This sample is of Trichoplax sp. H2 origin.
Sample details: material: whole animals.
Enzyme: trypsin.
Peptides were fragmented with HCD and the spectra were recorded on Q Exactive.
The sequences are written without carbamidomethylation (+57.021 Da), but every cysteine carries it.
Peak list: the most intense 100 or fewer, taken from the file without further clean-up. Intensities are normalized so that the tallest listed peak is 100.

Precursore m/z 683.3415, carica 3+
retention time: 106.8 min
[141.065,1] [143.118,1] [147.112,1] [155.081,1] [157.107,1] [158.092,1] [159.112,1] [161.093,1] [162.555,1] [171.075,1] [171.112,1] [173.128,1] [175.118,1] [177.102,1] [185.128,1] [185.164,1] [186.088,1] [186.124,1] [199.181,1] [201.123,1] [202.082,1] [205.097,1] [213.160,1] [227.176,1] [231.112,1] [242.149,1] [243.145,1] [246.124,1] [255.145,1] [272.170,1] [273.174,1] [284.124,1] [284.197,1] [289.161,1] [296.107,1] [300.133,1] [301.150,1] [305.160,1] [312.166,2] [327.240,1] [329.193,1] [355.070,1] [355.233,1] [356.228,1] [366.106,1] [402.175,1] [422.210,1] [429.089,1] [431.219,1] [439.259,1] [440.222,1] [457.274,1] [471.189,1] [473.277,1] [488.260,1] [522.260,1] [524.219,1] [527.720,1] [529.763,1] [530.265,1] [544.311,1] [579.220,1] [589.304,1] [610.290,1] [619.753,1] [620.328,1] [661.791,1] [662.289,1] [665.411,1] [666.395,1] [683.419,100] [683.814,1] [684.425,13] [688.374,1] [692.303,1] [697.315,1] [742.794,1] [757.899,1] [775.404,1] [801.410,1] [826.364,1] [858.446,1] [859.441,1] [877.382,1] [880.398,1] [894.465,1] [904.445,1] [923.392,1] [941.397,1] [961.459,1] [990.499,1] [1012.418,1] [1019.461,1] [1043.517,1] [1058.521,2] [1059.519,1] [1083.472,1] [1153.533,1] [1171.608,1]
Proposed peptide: GAGFNSTGGKLPGESVTQANR (0.99)
Mods: none
Chemical formula: C85H138N28O31
Precursor error: -2.7 ppm
Explained intensity: 8%
Cleavages seen: 15 of 20
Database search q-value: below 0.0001
Neutral mass: 2047.003 Da
Stretches of unproven order: G1-G3, T7-G8, G9-K10, Q18-A19
Fragment annotation: y1-H2O at 157.107, a3 at 158.092, y1 at 175.118, b3 at 186.088, int. GGK at 243.145, int. PGE at 284.124, y2 at 289.161, int. TQA at 301.150, int. GGKL at 356.228, y4 at 488.260, y10++ at 529.763, y10++ iso1 at 530.265, y5 at 589.304, y6 at 688.374, b8 at 692.303, y15++ at 757.899, y7 at 775.404, y16++ at 801.410, y17++ at 858.446, y8 at 904.445, y9 at 961.459, b11 at 990.499, y10 at 1058.521, y10 iso1 at 1059.519, y11 at 1171.608